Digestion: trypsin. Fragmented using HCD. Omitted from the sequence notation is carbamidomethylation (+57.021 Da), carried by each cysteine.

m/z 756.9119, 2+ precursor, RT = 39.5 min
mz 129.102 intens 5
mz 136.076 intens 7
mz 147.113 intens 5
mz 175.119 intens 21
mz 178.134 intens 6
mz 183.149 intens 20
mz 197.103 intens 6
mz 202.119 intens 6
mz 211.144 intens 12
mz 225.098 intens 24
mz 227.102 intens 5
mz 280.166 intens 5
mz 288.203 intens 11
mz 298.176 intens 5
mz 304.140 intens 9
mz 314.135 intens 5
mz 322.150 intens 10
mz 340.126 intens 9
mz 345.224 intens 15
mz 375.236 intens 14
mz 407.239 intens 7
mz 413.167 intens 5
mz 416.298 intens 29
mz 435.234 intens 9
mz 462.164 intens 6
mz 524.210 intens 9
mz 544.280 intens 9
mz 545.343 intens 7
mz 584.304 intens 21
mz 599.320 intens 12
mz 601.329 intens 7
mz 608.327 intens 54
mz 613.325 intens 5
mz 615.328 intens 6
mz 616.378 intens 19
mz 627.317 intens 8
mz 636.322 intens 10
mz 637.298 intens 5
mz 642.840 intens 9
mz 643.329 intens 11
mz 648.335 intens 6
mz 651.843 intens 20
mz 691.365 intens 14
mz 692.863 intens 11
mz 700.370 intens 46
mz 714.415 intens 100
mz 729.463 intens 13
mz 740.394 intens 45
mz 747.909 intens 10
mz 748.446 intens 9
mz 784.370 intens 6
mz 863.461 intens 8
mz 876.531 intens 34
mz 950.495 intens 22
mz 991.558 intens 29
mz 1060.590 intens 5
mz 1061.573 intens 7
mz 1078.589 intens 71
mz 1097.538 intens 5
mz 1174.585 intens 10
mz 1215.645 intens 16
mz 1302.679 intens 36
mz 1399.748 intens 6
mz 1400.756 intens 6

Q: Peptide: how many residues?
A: It has 13 residues.

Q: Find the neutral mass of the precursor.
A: The expression (m/z − 1.00728) × 2 evaluates to 1511.809 Da.

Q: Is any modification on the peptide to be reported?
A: No reportable modification.

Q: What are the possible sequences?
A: LPSHSDFLAELRK (0.99)

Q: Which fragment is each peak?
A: 129.10 (y1-H2O); 147.11 (y1); 183.15 (a2); 197.10 (internal-SH-CO); 211.14 (b2); 225.10 (internal-SH); 280.17 (b3-H2O); 298.18 (b3); 304.14 (internal-PSH-H2O); 322.15 (internal-PSH); 340.13 (internal-HSD); 407.24 (a4); 416.30 (y3); 435.23 (b4); 524.21 (internal-PSHSD); 545.34 (y4); 599.32 (y10-H2O++); 608.33 (y10++); 616.38 (y5); 637.30 (b6); 642.84 (y11-H2O++); 643.33 (y11-NH3++); 651.84 (y11++); 691.37 (y12-H2O++); 700.37 (y12++); 729.46 (y6); 747.91 (precursor-H2O++); 784.37 (b7); 876.53 (y7); 991.56 (y8); 1061.57 (y9-NH3); 1078.59 (y9); 1215.65 (y10); 1302.68 (y11)